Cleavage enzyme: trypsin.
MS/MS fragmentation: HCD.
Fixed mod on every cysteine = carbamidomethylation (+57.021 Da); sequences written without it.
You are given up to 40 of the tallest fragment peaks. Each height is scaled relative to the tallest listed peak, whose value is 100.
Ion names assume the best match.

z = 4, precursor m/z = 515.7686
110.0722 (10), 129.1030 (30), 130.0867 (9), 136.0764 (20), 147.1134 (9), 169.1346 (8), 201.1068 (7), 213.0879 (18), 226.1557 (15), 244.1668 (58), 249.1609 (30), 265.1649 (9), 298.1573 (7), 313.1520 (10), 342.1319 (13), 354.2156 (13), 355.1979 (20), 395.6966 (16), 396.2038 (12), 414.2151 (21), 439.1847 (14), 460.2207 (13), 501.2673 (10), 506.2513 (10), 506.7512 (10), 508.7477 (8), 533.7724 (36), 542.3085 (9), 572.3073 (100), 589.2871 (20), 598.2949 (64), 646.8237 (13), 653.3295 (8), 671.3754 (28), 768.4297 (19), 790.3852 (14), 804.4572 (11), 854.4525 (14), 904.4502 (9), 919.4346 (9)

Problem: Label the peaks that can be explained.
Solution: Imm-H 110.0722, y(1)-H2O 129.1030, y(1)-NH3 130.0867, Imm-Y 136.0764, y(1) 147.1134, internal-PD 213.0879, y(2)-H2O 226.1557, y(2) 244.1668, a(2) 249.1609, internal-PTN 313.1520, internal-PDE 342.1319, y(3)-H2O 354.2156, y(3)-NH3 355.1979, b(3)-H2O 396.2038, b(3) 414.2151, internal-PDEP 439.1847, y(4) 501.2673, b(9)^2+ 533.7724, b(4) 542.3085, y(5) 572.3073, b(10)-H2O^2+ 589.2871, b(10)^2+ 598.2949, b(11)^2+ 646.8237, y(6) 671.3754, y(7) 768.4297, b(7) 854.4525

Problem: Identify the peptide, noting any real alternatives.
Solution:
1) YIHKPTNPDEPPVAEQPK (0.99)

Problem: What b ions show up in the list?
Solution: b3, b4, b7, b9, b10 and b11.

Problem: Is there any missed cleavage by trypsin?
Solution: No, none.

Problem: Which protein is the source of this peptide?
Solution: Centrosomal protein of 76 kDa (CEP76, Q8TAP6), residues 431 to 448.